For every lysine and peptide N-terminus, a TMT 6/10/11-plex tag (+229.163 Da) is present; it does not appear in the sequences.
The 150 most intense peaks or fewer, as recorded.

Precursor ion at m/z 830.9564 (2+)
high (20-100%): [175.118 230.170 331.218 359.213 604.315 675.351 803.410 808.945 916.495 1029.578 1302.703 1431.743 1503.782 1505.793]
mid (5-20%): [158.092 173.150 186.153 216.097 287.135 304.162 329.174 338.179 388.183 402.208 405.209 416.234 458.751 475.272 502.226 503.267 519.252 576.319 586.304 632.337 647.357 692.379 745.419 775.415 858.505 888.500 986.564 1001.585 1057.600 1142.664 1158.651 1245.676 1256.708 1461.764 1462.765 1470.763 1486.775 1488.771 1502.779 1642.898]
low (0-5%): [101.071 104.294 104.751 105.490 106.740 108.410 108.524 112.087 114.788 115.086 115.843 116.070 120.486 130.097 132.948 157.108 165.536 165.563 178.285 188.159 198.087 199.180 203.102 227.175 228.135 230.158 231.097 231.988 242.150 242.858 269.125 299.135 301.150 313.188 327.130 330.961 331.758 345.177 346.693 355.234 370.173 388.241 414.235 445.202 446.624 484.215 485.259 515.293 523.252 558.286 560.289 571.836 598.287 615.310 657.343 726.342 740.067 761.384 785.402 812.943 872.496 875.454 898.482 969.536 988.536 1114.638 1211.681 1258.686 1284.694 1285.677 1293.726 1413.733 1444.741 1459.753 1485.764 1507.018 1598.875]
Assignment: EGSTAQLIINTER
Posterior probability: 0.99
Mods: only the fixed ones
Calculated mass: 1659.8995 Da
Error: -0.7 ppm
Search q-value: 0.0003
Source protein: AP-3 complex subunit beta-1 (AP3B1, Q7YRF1)
Location: 1061-1073
Ion assignments:
- Imm-Q, 101.071
- Imm-R-NH3, 112.087
- y1-H2O, 157.108
- y1-NH3, 158.092
- y1, 175.118
- internal NT-H2O, 198.087
- internal LI-CO, 199.180
- internal TE-CO, 203.102
- internal NT, 216.097
- internal LI, 227.175
- internal IN, 228.135
- whole tag, 230.170
- internal TE, 231.097
- internal QL, 242.150
- y2-NH3, 287.135
- internal TAQ, 301.150
- y2, 304.162
- internal AQL, 313.188
- a1, 331.218
- internal QLI, 355.234
- b1, 359.213
- y3-NH3, 388.183
- a2, 388.241
- y3, 405.209
- internal TAQL, 414.235
- b2, 416.234
- a3, 475.272
- b3-H2O, 485.259
- y4-NH3, 502.226
- b3, 503.267
- y4, 519.252
- a4, 576.319
- b4-H2O, 586.304
- b4, 604.315
- y5-NH3, 615.310
- y5, 632.337
- a5, 647.357
- b5-H2O, 657.343
- b5, 675.351
- y6, 745.419
- a6, 775.415
- b6-H2O, 785.402
- b6, 803.410
- y7, 858.505
- a7, 888.500
- b7-H2O, 898.482
- b7, 916.495
- y8-NH3, 969.536
- y8, 986.564
- a8, 1001.585
- b8, 1029.578
- y9, 1057.600
- b9, 1142.664
- y10, 1158.651
- y11, 1245.676
- b10, 1256.708
- y12-H2O, 1284.694
- y12-NH3, 1285.677
- y12, 1302.703

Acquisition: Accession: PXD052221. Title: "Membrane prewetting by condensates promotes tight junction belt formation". The sample under study is from Canis lupus familiaris. Conditions of this sample: strain: MDCK-II. Cleaved with trypsin. Instrument for these spectra: Orbitrap Fusion Lumos.